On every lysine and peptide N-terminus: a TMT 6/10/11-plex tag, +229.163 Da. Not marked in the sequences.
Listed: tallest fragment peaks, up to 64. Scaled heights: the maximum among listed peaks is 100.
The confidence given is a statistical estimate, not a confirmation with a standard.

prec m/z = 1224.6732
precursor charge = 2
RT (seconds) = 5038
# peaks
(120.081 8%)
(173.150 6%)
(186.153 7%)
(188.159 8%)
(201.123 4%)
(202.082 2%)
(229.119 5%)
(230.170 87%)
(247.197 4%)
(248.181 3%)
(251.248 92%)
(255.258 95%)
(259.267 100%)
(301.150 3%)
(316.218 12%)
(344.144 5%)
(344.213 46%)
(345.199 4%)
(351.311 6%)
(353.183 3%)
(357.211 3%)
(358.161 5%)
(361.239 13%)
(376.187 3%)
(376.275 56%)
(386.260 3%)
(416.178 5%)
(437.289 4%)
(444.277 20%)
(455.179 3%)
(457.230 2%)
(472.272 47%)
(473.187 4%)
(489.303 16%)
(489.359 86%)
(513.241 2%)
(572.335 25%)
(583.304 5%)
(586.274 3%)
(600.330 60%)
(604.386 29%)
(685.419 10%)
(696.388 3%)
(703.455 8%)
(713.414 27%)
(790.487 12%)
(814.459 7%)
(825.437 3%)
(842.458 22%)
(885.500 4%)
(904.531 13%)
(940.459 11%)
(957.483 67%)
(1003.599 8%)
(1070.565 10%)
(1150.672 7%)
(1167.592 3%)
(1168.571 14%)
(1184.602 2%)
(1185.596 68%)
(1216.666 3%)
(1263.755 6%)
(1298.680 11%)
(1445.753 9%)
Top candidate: NQQLQ(+0.98)DLDLFVNSVDLK (prob. 0.50) / NQQLQ(+0.98)DLDIFVNSVDIK (prob. 0.50)
Ion assignments (first sequence): y1 376.275, y2 489.359, y3 604.386, y4 703.455, y5 790.487, y6 904.531, y7 1003.599, y8 1150.672, y9 1263.755, b1 344.213, b2 472.272, b3 600.330, b4 713.414, b5 842.458, b6 957.483, b7 1070.565, b8 1185.596, b9 1298.680, b10 1445.753, b3-NH3 583.304, b4-NH3 696.388, b5-NH3 825.437, b6-NH3 940.459, b8-H2O 1167.592, b8-NH3 1168.571, a1 316.218, a2 444.277, a3 572.335, a4 685.419, a5 814.459, int. DL-CO 201.123, int. NS 202.082, int. DL 229.119, int. VNS 301.150, int. DLD 344.144, int. LQ(+0.98)D 358.161, int. DLF 376.187, int. NSVD 416.178, int. DLDL 457.230, int. Q(+0.98)DLD 473.187, imm F 120.081, cleaved tag 230.170

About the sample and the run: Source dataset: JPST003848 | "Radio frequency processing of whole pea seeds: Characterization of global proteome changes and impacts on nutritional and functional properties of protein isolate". Sampled organism(s): Lathyrus oleraceus subsp. oleraceus. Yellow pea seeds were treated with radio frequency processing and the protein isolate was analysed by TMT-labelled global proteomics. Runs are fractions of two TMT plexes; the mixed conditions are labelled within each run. Experimental condition: material: seed protein isolate. Proteins were subjected to digestion with trypsin. MS used: Q Exactive.